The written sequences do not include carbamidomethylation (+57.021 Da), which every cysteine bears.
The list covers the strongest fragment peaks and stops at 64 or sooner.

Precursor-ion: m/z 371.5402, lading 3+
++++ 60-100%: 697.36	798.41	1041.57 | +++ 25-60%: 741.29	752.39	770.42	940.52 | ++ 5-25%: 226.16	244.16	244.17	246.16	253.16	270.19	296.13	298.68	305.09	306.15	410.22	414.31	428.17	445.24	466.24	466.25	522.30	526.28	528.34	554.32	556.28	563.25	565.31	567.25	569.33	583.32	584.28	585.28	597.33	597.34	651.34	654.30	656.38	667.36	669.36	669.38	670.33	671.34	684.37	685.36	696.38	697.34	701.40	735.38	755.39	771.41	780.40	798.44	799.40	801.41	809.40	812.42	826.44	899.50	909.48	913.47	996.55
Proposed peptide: ATIRPESNPK
Confidence: 95%
Other contenders: n/a
Precursor error: +0.2 ppm
Bonds covered: 6 of 9
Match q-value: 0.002
Neutral mass: 1111.599 Da
Order not fixed by the main ion series: I3-R4, P5-E6, P9-K10
Identified fragments: 1041.57 [y9]; 940.52 [y8]; 428.17 [internal PESN]; 651.34 [b6-NH3]; 445.24 [y4]; 671.34 [y6]; 244.16 [y2]; 755.39 [b7]; 522.30 [b5-NH3]; 556.28 [y5-H2O]; 654.30 [y6-NH3]

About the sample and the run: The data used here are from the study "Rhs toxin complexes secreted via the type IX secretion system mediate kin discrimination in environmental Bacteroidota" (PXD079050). Sample: Chryseobacterium nematophagum. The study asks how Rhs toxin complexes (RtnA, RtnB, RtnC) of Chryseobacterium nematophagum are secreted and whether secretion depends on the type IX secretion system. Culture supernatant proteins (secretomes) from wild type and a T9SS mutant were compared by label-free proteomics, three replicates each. Sample conditions: material: culture supernatant (secreted proteins); genotype: wild type; time: overnight culture; extract: TCA precipitation. The proteins had been digested by trypsin. Analysis was carried out on timsTOF HT.